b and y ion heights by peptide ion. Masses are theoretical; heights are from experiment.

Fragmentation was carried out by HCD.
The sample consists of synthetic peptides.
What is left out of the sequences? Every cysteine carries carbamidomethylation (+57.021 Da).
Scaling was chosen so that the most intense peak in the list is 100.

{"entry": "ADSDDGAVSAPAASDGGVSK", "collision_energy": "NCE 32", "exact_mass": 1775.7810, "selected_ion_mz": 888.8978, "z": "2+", "ions": {"147.113": [12, "y_1"], "187.071": [19, "b_2"], "234.145": [16, "y_2"], "389.130": [12, "b_4"], "390.235": [10, "y_4"], "447.256": [68, "y_5"], "504.157": [16, "b_5"], "561.179": [19, "b_6"], "562.283": [49, "y_6"], "632.216": [39, "b_7"], "649.315": [33, "y_7"], "720.352": [23, "y_8"], "791.389": [10, "y_9"], "959.479": [51, "y_11"], "1046.511": [100, "y_12"], "1145.580": [53, "y_13"], "1216.617": [12, "y_14"], "1273.638": [11, "y_15"]}}

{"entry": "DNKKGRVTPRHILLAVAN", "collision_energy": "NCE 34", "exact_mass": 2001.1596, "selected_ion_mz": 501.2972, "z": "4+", "ions": {"133.061": [100, "y_1"], "204.098": [11, "y_2"], "230.077": [2, "b_2"], "358.172": [2, "b_3"], "430.578": [3, "b_11+++"], "450.257": [1, "b_8++"], "468.272": [10, "b_12+++"], "486.267": [2, "b_4"], "505.967": [43, "b_13+++"], "506.307": [34, "y_14+++"], "543.662": [69, "b_14+++"], "567.341": [84, "b_15+++"], "591.704": [2, "y_16+++"], "600.364": [8, "b_16+++"], "600.372": [8, "y_6"], "624.043": [3, "b_17+++"], "645.363": [8, "b_11++"], "701.905": [8, "b_12++"], "758.447": [20, "b_13++"], "758.957": [15, "y_14++"], "814.989": [14, "b_14++"], "850.508": [61, "b_15++"], "850.515": [61, "y_8"], "900.042": [10, "b_16++"]}}

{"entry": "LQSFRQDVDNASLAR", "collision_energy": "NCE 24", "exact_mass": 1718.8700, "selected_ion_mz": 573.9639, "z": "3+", "ions": {"175.119": [1, "y_1"], "223.640": [1, "y_4++"], "242.150": [24, "b_2"], "246.156": [2, "y_2"], "259.158": [1, "y_5++"], "316.180": [1, "y_6++"], "316.679": [1, "b_5++"], "329.182": [2, "b_3"], "359.240": [3, "y_3"], "373.693": [1, "y_7++"], "380.709": [1, "b_6++"], "423.227": [1, "y_8++"], "438.222": [5, "b_7++"], "446.272": [15, "y_4"], "487.756": [4, "b_8++"], "517.309": [7, "y_5"], "544.770": [1, "y_10++"], "545.270": [6, "b_9++"], "602.291": [3, "b_10++"], "622.821": [2, "y_11++"], "631.352": [8, "y_6"], "632.352": [2, "b_5"], "637.810": [5, "b_11++"], "681.326": [1, "b_12++"], "696.355": [7, "y_12++"], "739.871": [100, "y_13++"], "746.379": [12, "y_7"], "760.410": [1, "b_6"], "773.386": [1, "b_14++"], "803.900": [12, "y_14++"], "845.448": [2, "y_8"], "875.437": [2, "b_7"], "960.474": [1, "y_9"], "974.505": [1, "b_8"], "1088.533": [1, "y_10"], "1089.532": [1, "b_9"], "1203.575": [1, "b_10"]}}

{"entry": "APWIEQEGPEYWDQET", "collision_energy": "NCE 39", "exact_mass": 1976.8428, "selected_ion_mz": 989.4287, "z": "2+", "ions": {"120.066": [40, "y_1"], "169.097": [42, "b_2"], "249.108": [9, "y_2"], "355.176": [100, "b_3"], "468.261": [36, "b_4"], "597.303": [25, "b_5"], "725.362": [19, "b_6"], "854.404": [19, "b_7"], "911.426": [19, "b_8"], "1137.521": [12, "b_10"], "1300.584": [6, "b_11"]}}

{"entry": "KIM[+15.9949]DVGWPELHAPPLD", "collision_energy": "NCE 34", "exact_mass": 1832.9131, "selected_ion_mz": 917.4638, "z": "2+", "ions": {"242.186": [1, "b_2"], "247.129": [4, "y_2"], "344.182": [25, "y_3"], "389.222": [3, "b_3"], "441.234": [100, "y_4"], "504.249": [4, "b_4"], "512.271": [3, "y_5"], "603.317": [3, "b_5"], "649.330": [2, "y_6"], "660.339": [1, "b_6"], "661.832": [2, "b_11++"], "697.350": [1, "b_12++"], "762.414": [2, "y_7"], "846.418": [8, "b_7"], "988.510": [5, "y_9"], "1072.513": [3, "b_9"], "1185.597": [3, "b_10"], "1231.611": [2, "y_11"], "1322.656": [2, "b_11"], "1330.679": [3, "y_12"], "1393.693": [3, "b_12"]}}

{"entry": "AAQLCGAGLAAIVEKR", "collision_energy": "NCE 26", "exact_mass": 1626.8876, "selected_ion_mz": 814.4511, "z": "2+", "ions": {"143.081": [7, "b_2"], "175.119": [12, "y_1"], "271.140": [66, "b_3"], "303.214": [23, "y_2"], "384.224": [33, "b_4"], "432.257": [19, "y_3"], "531.325": [24, "y_4"], "542.827": [1, "y_11++"], "544.255": [18, "b_5"], "601.276": [11, "b_6"], "622.843": [24, "y_12++"], "644.409": [12, "y_5"], "672.313": [20, "b_7"], "679.385": [39, "y_13++"], "715.446": [26, "y_6"], "729.335": [11, "b_8"], "743.414": [43, "y_14++"], "778.932": [13, "y_15++"], "786.483": [52, "y_7"], "842.419": [14, "b_9"], "899.567": [17, "y_8"], "913.456": [12, "b_10"], "956.589": [83, "y_9"], "984.493": [11, "b_11"], "1027.626": [23, "y_10"], "1084.647": [99, "y_11"], "1097.577": [9, "b_12"], "1244.678": [100, "y_12"], "1325.688": [2, "b_14"], "1357.762": [30, "y_13"]}}

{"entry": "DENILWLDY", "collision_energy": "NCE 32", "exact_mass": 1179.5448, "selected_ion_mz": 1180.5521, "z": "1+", "ions": {"182.081": [2, "y_1"], "245.077": [25, "b_2"], "297.108": [4, "y_2"], "359.120": [100, "b_3"], "410.192": [2, "y_3"], "472.204": [60, "b_4"], "585.288": [17, "b_5"], "771.367": [15, "b_6"], "884.451": [5, "b_7"], "999.478": [1, "b_8"]}}

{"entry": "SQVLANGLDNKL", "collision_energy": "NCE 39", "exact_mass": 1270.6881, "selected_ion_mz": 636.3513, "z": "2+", "ions": {"132.102": [4, "y_1"], "216.098": [100, "b_2"], "260.197": [6, "y_2"], "315.166": [24, "b_3"], "374.240": [8, "y_3"], "428.250": [2, "b_4"], "489.267": [5, "y_4"], "602.351": [1, "y_5"], "659.372": [7, "y_6"], "773.415": [2, "y_7"], "844.452": [2, "y_8"], "957.536": [1, "y_9"], "1056.605": [1, "y_10"]}}